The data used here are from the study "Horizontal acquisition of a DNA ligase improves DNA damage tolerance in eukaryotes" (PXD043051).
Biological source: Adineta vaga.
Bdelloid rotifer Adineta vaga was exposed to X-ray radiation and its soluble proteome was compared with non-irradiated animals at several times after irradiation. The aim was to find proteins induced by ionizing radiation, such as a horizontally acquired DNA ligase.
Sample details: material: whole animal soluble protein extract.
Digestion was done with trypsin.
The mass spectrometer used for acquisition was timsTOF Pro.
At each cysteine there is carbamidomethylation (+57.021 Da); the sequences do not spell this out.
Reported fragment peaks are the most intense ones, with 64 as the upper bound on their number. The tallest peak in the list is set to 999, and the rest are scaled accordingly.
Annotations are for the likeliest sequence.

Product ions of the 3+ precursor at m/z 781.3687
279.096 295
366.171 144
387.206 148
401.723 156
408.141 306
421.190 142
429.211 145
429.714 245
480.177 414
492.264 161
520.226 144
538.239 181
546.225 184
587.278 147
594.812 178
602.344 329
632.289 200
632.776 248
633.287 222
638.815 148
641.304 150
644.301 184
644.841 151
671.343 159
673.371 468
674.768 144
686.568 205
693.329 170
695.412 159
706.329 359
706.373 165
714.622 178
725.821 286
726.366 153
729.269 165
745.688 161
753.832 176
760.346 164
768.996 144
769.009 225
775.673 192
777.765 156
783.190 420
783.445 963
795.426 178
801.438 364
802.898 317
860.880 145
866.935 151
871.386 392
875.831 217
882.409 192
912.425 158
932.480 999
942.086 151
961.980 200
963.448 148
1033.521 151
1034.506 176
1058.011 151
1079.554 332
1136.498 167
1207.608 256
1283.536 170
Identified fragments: 602.344 y4, 673.371 y5, 801.438 y6, 932.480 y7, 1079.554 y8, 1207.608 y9, 802.898 y13++, 866.935 y14++, 279.096 b2, 408.141 b3, 632.289 b11++, 429.211 internal-SVNQ
Ranking:
1) DYEAMKPSVNQFMQAWLQR: 90%
Mods: none
Error: -6.0 ppm
Backbone bonds with an ion: 10 of 18
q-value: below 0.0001